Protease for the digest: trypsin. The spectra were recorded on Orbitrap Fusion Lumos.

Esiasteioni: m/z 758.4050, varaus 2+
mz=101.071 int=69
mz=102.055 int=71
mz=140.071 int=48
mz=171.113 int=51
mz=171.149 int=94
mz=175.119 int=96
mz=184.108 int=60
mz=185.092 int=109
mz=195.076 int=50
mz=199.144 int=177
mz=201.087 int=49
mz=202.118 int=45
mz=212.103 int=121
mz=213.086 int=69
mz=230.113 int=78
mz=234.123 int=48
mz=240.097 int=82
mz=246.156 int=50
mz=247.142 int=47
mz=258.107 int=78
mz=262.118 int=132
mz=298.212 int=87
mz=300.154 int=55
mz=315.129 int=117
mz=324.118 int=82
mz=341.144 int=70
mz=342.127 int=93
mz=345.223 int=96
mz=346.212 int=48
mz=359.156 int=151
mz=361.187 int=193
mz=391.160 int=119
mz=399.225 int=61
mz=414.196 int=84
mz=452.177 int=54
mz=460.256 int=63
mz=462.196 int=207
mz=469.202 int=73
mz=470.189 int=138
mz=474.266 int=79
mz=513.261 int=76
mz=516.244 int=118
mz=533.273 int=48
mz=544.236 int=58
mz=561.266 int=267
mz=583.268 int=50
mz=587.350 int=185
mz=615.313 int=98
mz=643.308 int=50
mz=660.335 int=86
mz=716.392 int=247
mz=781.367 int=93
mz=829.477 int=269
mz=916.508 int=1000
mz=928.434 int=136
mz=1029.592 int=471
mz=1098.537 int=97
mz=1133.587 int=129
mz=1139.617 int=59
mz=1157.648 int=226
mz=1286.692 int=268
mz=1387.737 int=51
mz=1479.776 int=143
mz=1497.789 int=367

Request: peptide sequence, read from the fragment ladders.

The neutral mass of the precursor (m/z 758.4050, 2+) is 1514.795 Da.

y ladder (C-terminus first), start = water + proton (19.018):
y1 175.119: +156.101 = R
y2 246.156: +71.037 = A
y3 345.223: +99.067 = V
y4 474.266: +129.043 = E
y5 587.350: +113.084 = L/I
y6 716.392: +129.042 = E
y7 829.477: +113.085 = L/I
y8 916.508: +87.031 = S
y9 1029.592: +113.084 = L/I
y10 1157.648: +128.056 = Q
y11 1286.692: +129.044 = E
y12 1387.737: +101.045 = T
What remains between the final y ion and the whole peptide (MH+)? 128.07 = Q

Take a proton (1.007) as the start and read the b series from the N-terminus:
b2 230.113: +229.106 = a gap, perhaps Q + T
b3 359.156: +129.043 = E

The match is the peptide QTEQLSLELEVAR. Its calculated mass is 1514.794 Da. These steps cannot tell L from I.

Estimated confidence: 99%
Peak annotations: [(101.07, "a1"), (102.06, "imm E"), (171.11, "internal VA"), (175.12, "y1"), (202.12, "a2"), (212.10, "b2-H2O"), (213.09, "b2-NH3"), (230.11, "b2"), (240.10, "internal EQ-H2O"), (246.16, "y2"), (258.11, "internal EQ"), (300.15, "internal EVA"), (341.14, "b3-H2O"), (342.13, "b3-NH3"), (345.22, "y3"), (359.16, "b3"), (469.20, "b4-H2O"), (470.19, "b4-NH3"), (474.27, "y4"), (583.27, "b5-NH3"), (587.35, "y5"), (716.39, "y6"), (829.48, "y7"), (916.51, "y8"), (1029.59, "y9"), (1157.65, "y10"), (1286.69, "y11"), (1387.74, "y12")]